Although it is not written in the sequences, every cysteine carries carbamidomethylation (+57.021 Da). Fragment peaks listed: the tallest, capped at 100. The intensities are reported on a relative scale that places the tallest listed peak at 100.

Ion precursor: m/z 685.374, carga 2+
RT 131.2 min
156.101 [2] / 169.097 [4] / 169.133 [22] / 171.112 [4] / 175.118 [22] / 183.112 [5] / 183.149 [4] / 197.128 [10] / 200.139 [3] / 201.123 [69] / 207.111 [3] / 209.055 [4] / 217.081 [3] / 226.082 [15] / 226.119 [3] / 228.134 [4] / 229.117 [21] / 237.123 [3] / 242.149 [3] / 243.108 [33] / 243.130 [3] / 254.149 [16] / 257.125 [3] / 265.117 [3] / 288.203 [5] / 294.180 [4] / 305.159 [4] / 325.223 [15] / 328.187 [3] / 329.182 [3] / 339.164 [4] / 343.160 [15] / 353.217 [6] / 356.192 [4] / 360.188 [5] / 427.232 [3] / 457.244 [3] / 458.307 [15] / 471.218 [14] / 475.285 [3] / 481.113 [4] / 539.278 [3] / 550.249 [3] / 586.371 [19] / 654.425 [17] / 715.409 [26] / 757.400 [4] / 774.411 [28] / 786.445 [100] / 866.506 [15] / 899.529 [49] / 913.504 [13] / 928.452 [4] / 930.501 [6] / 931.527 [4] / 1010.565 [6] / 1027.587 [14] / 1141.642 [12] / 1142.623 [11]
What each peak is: 175.118 [y1 +R], 288.203 [y2 +L], 458.307 [y4 +GL], 586.371 [y5 +Q], 715.409 [y6 +E], 786.445 [y7 +A], 899.529 [y8 +L], 1027.587 [y9 +Q], 229.117 [b2 +DI], 343.160 [b3 +N], 471.218 [b4 +Q], 1010.565 [y9-NH3], 201.123 [a2], 200.139 [int. IN-CO], 228.134 [int. IN], 243.108 [int. NQ], 427.232 [int. NQLA]
Assignment: DINQLAEQGLLR
Assignment confidence: 99%
Not ruled out: -
Chemical formula: C58H100N18O20
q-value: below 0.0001
From protein: Glycerol-3-phosphate regulon repressor (glpR, Q51391)
Order not fixed by the main ion series: D1-I2, G9-L10
Probable co-eluting peptide: VAAGGFPDPAVIVR (2+), giving 171.112 [b2], 242.149 [b3], 356.192 [b5], 654.425 [y6], 866.506 [y8]

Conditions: Organism of origin: Pseudomonas aeruginosa PAO1. Sample details: material: cells; medium: M9 minimal medium; time: 16 h (mid-log phase). Proteins were digested with trypsin. Tandem mass spectra were obtained on Q Exactive.